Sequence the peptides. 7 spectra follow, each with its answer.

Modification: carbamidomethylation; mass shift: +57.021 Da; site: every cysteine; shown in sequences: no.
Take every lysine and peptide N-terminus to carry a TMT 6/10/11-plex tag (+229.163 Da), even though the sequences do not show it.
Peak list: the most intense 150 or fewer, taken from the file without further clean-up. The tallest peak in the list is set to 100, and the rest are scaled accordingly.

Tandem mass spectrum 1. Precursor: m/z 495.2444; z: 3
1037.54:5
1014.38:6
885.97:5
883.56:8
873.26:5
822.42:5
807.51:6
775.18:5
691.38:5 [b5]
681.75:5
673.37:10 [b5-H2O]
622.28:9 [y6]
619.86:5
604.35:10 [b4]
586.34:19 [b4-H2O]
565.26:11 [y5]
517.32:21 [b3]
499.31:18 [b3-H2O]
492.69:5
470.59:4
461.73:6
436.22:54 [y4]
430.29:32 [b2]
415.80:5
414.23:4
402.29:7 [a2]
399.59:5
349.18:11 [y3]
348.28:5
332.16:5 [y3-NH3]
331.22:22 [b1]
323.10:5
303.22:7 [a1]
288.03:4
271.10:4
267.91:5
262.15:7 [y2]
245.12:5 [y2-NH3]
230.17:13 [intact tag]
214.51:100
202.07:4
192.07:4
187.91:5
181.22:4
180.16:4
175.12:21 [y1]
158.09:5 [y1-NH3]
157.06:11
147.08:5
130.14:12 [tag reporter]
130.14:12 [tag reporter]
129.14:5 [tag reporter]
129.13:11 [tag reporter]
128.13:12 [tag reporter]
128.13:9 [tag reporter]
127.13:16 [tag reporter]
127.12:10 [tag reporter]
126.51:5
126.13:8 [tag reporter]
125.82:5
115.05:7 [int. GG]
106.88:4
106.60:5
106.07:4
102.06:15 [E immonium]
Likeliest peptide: TVSSSNGGESSSR, 99%

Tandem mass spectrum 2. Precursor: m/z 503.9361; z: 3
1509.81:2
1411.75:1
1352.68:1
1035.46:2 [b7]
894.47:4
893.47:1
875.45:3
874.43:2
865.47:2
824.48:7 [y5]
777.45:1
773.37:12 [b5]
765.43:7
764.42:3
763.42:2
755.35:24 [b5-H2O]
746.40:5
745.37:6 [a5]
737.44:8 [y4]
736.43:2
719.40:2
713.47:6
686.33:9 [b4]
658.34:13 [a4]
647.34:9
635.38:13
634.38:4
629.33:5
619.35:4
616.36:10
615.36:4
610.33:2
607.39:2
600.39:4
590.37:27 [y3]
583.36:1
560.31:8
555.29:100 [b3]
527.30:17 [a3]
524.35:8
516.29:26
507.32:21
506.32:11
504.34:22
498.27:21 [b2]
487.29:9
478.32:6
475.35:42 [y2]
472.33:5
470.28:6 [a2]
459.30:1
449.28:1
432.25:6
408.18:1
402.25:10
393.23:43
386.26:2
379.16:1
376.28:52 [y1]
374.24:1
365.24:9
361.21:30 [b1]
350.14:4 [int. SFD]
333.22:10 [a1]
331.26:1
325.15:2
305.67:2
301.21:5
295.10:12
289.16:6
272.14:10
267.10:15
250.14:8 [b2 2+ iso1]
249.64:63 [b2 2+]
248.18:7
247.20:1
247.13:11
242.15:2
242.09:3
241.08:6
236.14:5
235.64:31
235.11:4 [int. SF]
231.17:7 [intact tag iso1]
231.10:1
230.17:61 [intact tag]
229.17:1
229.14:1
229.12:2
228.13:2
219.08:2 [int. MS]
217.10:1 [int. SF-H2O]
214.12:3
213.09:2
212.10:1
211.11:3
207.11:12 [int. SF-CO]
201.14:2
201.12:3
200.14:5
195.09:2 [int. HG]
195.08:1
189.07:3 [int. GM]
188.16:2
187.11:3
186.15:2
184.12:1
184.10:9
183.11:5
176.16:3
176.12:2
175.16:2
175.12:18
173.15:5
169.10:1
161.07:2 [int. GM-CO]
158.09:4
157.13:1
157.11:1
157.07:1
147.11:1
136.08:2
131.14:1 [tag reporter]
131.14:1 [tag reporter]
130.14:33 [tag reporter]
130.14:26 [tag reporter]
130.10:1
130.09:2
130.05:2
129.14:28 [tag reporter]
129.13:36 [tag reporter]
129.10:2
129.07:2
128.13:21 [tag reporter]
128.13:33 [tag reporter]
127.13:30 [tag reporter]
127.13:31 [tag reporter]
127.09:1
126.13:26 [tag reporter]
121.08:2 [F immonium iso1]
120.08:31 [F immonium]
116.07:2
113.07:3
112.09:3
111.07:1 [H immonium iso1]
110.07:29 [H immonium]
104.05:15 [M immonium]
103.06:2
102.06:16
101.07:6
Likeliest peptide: MHGMSFDVK, 99%

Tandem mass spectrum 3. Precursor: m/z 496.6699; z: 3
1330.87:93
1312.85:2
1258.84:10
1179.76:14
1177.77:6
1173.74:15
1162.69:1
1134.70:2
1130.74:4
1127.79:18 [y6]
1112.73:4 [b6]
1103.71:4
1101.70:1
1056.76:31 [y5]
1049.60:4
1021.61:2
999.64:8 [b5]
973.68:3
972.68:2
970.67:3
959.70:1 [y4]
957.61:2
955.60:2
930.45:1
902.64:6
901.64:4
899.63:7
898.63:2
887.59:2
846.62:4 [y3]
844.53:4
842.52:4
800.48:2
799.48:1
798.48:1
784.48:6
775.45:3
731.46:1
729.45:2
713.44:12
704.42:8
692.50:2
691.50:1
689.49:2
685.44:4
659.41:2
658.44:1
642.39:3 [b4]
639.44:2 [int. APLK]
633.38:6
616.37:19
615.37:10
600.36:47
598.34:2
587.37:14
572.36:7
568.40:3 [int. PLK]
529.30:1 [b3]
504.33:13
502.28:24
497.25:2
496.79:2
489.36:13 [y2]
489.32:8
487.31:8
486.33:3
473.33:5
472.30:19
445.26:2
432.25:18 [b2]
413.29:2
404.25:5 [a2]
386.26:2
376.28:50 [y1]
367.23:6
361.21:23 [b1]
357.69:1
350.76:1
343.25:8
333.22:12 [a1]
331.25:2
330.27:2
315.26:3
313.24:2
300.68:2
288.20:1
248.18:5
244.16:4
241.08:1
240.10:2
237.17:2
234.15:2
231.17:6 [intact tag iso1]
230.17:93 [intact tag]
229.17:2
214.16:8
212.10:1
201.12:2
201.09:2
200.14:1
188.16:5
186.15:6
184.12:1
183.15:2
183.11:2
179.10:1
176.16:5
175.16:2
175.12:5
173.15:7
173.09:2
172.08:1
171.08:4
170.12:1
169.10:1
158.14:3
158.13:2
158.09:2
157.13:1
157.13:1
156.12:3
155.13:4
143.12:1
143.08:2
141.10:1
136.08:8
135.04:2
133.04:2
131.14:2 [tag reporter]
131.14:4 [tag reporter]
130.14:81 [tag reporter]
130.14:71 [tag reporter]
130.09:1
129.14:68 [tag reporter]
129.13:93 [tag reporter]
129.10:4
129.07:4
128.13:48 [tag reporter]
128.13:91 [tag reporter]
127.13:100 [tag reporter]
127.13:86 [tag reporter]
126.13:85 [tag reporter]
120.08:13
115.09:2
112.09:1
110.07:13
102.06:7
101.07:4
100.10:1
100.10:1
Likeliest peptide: MAPLKIK, 95%

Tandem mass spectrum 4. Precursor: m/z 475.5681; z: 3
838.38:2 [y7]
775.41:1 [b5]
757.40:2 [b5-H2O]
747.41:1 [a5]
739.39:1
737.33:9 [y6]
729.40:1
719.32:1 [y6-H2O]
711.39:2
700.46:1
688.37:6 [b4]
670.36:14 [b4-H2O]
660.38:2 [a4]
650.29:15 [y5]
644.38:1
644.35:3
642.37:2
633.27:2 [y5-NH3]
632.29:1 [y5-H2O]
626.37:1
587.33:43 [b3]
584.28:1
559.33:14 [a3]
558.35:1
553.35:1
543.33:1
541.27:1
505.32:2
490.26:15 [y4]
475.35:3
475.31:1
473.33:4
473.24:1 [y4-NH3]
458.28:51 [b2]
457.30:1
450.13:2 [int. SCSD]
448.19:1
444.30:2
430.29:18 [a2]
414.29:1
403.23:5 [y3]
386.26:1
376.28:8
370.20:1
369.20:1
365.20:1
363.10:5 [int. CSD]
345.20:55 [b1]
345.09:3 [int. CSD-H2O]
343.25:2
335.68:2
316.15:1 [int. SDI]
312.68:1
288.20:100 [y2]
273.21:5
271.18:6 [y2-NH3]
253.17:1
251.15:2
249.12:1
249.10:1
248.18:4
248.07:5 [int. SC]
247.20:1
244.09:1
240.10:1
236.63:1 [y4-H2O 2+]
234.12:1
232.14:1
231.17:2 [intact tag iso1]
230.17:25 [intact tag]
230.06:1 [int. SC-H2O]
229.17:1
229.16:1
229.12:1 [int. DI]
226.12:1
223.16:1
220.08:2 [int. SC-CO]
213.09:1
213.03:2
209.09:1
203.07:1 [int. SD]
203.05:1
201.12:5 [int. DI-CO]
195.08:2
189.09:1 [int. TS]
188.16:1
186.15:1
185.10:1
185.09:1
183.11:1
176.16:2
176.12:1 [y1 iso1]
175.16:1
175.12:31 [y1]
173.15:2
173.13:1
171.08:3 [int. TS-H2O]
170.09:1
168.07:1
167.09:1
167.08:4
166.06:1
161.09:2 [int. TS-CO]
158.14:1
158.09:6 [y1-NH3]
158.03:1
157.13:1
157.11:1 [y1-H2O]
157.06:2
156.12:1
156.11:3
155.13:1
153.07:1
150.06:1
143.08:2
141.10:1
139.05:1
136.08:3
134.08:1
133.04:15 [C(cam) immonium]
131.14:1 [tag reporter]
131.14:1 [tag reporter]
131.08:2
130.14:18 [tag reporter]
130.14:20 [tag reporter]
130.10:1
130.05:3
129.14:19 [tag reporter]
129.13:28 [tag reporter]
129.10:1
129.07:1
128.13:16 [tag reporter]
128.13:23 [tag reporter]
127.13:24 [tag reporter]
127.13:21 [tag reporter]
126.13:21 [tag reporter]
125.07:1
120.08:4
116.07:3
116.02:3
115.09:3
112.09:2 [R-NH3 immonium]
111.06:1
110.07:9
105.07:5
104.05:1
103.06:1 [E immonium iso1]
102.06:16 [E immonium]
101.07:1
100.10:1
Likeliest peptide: DLETSCSDIR, 99%

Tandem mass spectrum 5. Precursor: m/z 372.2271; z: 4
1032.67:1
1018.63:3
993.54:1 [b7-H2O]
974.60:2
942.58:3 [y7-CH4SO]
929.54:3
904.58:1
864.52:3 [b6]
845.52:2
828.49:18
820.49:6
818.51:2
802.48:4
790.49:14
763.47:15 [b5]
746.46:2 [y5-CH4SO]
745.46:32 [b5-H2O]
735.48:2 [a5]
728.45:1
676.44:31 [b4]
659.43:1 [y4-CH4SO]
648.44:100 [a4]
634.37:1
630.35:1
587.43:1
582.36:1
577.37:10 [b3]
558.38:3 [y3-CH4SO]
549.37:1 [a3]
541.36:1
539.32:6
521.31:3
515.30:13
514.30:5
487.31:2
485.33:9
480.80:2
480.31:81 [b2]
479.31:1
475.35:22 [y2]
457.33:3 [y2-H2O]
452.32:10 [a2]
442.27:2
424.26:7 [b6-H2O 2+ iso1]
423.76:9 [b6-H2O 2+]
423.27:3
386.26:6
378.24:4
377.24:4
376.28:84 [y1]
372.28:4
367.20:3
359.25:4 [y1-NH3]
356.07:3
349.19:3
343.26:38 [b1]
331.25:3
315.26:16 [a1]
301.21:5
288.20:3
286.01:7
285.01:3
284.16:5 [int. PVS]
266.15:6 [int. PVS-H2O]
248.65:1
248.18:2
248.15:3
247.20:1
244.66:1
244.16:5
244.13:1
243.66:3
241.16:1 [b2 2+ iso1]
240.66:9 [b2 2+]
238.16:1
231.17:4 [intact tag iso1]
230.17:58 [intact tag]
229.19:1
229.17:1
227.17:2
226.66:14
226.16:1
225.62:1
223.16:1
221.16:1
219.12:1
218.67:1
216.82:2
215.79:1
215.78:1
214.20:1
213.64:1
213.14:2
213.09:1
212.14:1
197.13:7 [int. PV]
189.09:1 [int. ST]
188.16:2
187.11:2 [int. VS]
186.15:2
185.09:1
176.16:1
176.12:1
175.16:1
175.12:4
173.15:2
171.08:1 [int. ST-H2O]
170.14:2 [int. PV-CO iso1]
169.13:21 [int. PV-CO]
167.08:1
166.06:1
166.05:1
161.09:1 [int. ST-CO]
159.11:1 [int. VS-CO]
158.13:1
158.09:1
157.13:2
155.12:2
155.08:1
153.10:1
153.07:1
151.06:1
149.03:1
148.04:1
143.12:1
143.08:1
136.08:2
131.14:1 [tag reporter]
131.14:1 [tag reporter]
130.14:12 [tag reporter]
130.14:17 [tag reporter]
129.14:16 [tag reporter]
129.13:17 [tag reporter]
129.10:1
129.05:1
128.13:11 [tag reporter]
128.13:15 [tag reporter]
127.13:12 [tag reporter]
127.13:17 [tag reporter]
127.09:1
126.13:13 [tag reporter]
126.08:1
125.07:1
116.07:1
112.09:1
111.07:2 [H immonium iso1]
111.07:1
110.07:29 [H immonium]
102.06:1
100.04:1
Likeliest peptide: IHPVSTM[Oxidation]VK, 99%

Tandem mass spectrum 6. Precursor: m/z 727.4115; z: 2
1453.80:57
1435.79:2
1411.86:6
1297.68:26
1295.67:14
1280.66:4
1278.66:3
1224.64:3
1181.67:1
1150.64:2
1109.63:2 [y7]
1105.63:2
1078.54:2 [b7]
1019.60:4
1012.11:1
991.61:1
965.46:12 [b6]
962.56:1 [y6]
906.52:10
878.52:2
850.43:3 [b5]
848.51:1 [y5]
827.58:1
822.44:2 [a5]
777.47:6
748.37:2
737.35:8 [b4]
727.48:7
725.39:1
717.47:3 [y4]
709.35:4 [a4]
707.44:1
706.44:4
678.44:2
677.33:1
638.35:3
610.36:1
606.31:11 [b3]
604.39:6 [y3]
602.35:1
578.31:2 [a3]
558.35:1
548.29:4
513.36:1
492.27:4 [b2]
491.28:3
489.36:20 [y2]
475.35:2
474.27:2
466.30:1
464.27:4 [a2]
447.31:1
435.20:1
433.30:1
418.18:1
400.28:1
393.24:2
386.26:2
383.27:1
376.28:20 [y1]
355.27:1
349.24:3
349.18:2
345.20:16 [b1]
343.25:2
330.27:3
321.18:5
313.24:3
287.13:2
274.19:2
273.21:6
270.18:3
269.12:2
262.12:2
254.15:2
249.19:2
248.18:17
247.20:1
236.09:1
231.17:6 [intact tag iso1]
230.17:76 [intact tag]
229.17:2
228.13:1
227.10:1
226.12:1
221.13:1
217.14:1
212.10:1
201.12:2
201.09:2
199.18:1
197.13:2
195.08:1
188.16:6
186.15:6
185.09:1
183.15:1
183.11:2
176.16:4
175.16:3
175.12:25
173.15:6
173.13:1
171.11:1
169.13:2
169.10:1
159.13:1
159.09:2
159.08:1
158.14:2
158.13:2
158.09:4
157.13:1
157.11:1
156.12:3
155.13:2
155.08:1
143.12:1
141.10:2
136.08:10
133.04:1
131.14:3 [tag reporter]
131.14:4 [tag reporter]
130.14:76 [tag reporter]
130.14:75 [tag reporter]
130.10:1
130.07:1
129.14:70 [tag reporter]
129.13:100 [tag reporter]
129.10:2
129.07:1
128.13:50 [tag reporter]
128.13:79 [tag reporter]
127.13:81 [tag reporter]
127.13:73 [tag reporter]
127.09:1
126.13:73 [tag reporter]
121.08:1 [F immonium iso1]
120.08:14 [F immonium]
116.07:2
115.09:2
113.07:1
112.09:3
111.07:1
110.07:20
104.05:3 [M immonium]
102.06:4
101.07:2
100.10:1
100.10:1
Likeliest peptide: DFNMIDLK, 99%

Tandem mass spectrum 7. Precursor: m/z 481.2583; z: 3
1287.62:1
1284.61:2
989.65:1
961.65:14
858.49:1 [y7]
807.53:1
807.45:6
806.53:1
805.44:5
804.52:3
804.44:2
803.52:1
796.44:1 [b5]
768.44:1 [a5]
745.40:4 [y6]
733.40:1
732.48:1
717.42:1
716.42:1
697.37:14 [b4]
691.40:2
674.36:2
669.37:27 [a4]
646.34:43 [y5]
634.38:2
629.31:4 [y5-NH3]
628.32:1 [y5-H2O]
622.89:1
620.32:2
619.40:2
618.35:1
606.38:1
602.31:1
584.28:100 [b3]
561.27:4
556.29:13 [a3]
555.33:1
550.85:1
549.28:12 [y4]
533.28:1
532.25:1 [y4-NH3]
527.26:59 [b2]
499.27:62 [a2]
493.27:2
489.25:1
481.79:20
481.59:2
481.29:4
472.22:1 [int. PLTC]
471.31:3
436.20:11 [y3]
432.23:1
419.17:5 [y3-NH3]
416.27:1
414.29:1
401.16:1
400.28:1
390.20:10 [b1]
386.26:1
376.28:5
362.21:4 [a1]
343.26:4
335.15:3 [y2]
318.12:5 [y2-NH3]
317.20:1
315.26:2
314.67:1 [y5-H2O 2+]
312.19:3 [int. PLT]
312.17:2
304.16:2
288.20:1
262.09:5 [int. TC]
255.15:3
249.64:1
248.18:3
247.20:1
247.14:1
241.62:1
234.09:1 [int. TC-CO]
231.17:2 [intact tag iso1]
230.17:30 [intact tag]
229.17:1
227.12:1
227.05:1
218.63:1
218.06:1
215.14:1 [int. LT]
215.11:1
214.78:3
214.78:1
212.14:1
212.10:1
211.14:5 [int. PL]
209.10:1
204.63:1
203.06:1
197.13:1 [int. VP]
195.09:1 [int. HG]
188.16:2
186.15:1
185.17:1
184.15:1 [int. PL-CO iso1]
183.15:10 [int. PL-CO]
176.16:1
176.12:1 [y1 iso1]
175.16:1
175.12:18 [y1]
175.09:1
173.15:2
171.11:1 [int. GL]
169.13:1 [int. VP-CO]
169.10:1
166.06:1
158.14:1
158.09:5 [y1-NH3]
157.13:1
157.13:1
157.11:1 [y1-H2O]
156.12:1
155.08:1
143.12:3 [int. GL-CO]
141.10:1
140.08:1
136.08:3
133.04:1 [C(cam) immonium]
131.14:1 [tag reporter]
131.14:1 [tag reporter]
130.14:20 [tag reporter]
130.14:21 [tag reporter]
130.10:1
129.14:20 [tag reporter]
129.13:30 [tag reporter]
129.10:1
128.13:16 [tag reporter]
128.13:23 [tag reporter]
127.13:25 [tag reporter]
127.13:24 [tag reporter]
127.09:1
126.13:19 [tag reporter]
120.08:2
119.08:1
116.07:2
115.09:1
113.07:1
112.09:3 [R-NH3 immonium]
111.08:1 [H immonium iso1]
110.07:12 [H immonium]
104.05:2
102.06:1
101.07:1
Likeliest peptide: CHGLVPLTCR, 99%

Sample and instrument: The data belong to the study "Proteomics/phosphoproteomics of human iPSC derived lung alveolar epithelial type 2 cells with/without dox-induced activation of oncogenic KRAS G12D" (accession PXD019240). The analysed material came from Homo sapiens. The proteins had been digested by trypsin. Analysis was carried out on Q Exactive HF-X. Fragments with a clear isotope pattern were recalculated as singly charged ions.